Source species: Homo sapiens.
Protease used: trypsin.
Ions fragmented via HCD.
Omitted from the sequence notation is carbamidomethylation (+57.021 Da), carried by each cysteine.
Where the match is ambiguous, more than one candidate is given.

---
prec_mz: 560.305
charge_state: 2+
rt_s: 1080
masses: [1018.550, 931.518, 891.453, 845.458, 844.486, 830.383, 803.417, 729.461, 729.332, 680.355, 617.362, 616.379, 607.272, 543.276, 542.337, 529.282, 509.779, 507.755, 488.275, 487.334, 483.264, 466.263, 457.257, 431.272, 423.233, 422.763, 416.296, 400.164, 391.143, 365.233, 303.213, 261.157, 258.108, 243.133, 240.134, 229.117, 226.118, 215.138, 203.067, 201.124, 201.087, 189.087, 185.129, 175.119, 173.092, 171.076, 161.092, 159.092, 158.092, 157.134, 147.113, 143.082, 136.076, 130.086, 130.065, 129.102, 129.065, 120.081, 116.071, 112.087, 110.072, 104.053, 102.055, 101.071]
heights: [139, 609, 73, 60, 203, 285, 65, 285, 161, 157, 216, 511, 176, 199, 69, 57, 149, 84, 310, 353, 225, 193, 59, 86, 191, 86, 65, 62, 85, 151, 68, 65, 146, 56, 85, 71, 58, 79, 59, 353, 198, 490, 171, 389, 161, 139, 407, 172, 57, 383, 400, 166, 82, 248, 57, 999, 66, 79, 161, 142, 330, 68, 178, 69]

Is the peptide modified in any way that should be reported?
None.

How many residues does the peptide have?
The peptide is 10 residues long.

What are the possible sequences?
1. TSSDLEALRK, 99%

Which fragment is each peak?
immonium E 102.055, immonium R-NH3 112.087, y1-H2O 129.102, y1-NH3 130.086, y1 147.113, a2 161.092, b2-H2O 171.076, b2 189.087, b3-H2O 258.108, y2 303.213, y6++ 365.233, b4 391.143, y3 416.296, y8-H2O++ 457.257, y8++ 466.263, y4 487.334, y9++ 509.779, y5 616.379, y6 729.461, y7 844.486, y8 931.518, y9 1018.550

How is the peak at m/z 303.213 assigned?
You are looking at y2 at m/z 303.213, which corresponds to the last 2 residues (RK), charge 1+.

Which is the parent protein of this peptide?
Coiled-coil domain-containing protein 39 (CCDC39, Q9UFE4), residues 321 to 330.